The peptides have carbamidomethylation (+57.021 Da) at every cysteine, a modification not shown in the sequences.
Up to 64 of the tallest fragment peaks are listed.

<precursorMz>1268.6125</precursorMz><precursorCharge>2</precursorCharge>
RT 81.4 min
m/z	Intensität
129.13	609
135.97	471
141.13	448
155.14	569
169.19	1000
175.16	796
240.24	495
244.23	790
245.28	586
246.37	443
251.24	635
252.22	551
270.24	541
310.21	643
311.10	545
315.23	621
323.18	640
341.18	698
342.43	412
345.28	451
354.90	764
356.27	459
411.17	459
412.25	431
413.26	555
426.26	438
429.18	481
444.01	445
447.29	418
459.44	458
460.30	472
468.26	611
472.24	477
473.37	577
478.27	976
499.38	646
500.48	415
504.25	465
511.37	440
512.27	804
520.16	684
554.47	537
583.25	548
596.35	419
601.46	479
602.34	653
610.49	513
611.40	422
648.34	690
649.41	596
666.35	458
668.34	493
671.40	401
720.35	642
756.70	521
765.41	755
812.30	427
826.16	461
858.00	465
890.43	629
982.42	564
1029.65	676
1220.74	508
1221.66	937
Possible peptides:
* KDYAPAEDPGVVSVTEIYEYYK: 0.90
PTMs: none | Calculated mass: 2535.2057 Da | Mass error: +1.9 ppm | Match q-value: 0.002
Fragment assignments: 129.13 y1-H2O, 244.23 b2, 310.21 y2, 460.30 b4-H2O, 473.37 y3, 478.27 b4, 602.34 y4, 765.41 y5, 890.43 b8

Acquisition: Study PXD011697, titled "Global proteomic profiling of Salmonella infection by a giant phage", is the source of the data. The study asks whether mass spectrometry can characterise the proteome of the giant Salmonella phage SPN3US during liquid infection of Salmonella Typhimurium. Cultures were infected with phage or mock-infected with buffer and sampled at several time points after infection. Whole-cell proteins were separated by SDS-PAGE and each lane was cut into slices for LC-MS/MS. The digesting enzyme was trypsin. Instrument used: Orbitrap Fusion Lumos. Fragment m/z values are accurate only to about 0.5.